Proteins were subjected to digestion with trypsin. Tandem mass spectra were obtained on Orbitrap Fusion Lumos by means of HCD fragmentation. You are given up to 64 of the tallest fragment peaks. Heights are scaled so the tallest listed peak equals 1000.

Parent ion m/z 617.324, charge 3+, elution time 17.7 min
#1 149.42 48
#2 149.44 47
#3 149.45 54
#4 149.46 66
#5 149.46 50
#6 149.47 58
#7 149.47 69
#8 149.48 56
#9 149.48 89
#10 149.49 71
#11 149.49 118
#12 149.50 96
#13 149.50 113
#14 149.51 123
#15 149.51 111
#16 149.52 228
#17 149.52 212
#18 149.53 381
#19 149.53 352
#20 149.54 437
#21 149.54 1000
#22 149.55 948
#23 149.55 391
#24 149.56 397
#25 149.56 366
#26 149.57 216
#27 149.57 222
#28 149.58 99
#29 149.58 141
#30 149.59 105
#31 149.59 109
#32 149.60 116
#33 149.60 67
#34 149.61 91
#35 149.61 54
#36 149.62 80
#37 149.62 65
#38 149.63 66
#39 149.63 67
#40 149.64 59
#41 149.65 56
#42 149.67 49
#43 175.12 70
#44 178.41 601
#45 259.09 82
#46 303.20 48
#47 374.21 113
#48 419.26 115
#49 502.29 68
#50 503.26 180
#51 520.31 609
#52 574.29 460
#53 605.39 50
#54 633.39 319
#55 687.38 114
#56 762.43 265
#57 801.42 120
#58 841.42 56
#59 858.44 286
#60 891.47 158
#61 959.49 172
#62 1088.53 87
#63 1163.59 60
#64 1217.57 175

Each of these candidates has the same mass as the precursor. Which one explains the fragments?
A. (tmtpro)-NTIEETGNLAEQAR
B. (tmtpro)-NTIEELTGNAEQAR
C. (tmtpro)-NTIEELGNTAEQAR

A

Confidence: firm
Peak annotations: b2 520.31 | y5 574.29 | b3 633.39 | y8 858.44 | b4 762.43 | y4 503.26 | y11 1217.57 | y9 959.49 | b5 891.47 | y7 801.42 | b1 419.26 | y6 687.38 | y3 374.21 | y10 1088.53 | y1 175.12 | b2-H2O 502.29 | b8 1163.59 | y8-NH3 841.42 | a3 605.39